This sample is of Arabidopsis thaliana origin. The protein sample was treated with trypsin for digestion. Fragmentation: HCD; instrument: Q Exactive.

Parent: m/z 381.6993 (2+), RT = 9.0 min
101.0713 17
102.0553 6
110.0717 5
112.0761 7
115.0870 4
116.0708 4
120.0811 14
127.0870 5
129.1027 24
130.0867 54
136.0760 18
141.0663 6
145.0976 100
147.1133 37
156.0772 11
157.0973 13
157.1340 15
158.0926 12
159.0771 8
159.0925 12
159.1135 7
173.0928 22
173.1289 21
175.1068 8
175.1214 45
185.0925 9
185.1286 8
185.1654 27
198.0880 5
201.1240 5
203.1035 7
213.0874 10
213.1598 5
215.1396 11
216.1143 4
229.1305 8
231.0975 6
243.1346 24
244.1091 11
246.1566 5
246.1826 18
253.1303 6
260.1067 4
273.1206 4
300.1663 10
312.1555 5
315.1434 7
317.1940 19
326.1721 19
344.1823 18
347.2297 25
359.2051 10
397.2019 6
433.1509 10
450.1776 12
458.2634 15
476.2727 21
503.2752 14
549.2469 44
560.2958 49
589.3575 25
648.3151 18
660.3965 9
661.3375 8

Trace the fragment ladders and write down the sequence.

Precursor neutral mass is 761.384 Da (m/z 381.6993, charge state 2+).

Stepping through the y ions from the C-terminus, beginning from water plus a proton (19.018):
y1 175.1214: +156.1036 = R
y2 246.1566: +71.0352 = A
y3 317.1940: +71.0374 = A
y4 503.2752: +186.0812 = W
y5 560.2958: +57.0206 = G
y6 661.3375: +101.0417 = T
Subtract the last y ion from the whole peptide (MH+): 101.05 = T

So the match is TTGWAAR, and its mass works out to 761.382 Da.

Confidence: 0.99
Peak labels: 175.1214: y1, 246.1566: y2, 317.1940: y3, 503.2752: y4, 560.2958: y5, 661.3375: y6, 203.1035: b2, 158.0926: y1-NH3, 229.1305: y2-NH3, 300.1663: y3-NH3, 185.0925: b2-H2O, 175.1068: a2, 315.1434: internal GWA, 159.0925: imm W
Likely co-fragmented peptide: TAIETVK/2 at m/z 381.23, with 147.1133: y1, 173.0928: b2, 246.1826: y2, 347.2297: y3, 476.2727: y4, 589.3575: y5, 660.3965: y6